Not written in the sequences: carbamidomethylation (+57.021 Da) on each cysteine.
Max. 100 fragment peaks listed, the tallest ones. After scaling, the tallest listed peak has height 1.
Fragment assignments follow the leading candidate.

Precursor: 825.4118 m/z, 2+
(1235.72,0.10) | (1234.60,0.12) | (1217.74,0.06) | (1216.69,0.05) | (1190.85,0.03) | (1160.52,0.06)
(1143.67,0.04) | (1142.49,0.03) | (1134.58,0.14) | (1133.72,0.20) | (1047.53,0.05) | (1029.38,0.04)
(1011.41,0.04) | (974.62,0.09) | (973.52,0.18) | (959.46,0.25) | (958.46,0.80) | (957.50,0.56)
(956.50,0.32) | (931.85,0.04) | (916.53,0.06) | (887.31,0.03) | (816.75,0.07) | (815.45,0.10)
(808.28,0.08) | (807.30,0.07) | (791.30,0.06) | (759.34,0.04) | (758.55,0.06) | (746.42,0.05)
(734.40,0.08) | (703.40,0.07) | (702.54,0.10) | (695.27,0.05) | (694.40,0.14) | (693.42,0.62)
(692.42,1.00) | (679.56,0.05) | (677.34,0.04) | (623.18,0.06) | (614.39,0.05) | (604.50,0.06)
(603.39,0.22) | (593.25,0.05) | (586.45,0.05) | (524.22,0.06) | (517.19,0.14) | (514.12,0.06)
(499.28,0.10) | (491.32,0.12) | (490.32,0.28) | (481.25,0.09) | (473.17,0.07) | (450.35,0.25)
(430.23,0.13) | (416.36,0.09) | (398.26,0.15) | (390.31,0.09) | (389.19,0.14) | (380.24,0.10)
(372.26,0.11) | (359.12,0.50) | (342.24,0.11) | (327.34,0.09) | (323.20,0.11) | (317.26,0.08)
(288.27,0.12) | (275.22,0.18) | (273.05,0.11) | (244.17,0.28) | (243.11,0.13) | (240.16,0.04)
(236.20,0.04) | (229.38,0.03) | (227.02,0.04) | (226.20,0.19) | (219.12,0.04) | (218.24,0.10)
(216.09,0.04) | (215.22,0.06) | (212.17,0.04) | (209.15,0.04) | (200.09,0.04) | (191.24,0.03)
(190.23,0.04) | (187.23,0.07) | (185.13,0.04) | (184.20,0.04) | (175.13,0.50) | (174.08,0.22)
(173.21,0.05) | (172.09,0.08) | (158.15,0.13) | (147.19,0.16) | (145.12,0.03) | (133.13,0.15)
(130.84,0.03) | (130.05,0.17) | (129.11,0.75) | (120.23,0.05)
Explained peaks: 147.19 y_1+ +K; 218.24 y_2+ +A; 275.22 y_3+ +G; 389.19 y_4+ +N; 490.32 y_5+ +T; 603.39 y_6+ +I; 702.54 y_7+ +V; 815.45 y_8+ +L; 916.53 y_9+ +T; 973.52 y_10+ +G; 1133.72 y_11+ +C; 1234.60 y_12+ +T; 288.27 b_3+ +GDD; 416.36 b_4+ +K; 517.19 b_5+ +T; 677.34 b_6+ +C; 734.40 b_7+ +G; 1047.53 b_10+ +TLV; 1160.52 b_11+ +I; 129.11 y_1-H2O+; 200.09 y_2-H2O+; 372.26 y_4-NH3+; 586.45 y_6-NH3+; 1216.69 y_12-H2O+; 1217.74 y_12-NH3+; 398.26 b_4-H2O+; 499.28 b_5-H2O+; 1143.67 b_11-NH3+; 145.12 a_2+; 491.32 y_5+ isotope; 604.50 y_6+ isotope; 974.62 y_10+ isotope; 1134.58 y_11+ isotope; 1235.72 y_12+ isotope
Top hit: GDDKTCGTLVITNGAK
Certainty: secure
Modifications: only the fixed ones
Formula: C67H116N20O26S
Theoretical neutral mass: 1648.8090 Da
Intensity explained: 32%
Measured neutral mass: 1648.809 Da

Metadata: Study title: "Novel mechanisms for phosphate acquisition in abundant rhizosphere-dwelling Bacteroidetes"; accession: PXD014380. Sample origin: Flavobacterium sp. 316. Cultures in Minimal A medium (glucose) with 1.4 mM or 50 µM KH2PO4, harvested mid-exponential (~18 h); tryptic peptides, nanoLC reversed phase C18 (PepMap), Orbitrap Fusion, HCD with ion trap MS2, label-free quantification (MaxQuant). Sample details: strain: DSM2064 (UW101); treatment: phosphate deplete; dose: 50 µM KH2PO4; medium: Minimal A medium with glucose. Peptides were produced with trypsin as the protease. The instrument in this experiment was Orbitrap Fusion ETD. The fragment scans are low resolution (about ±0.5 m/z).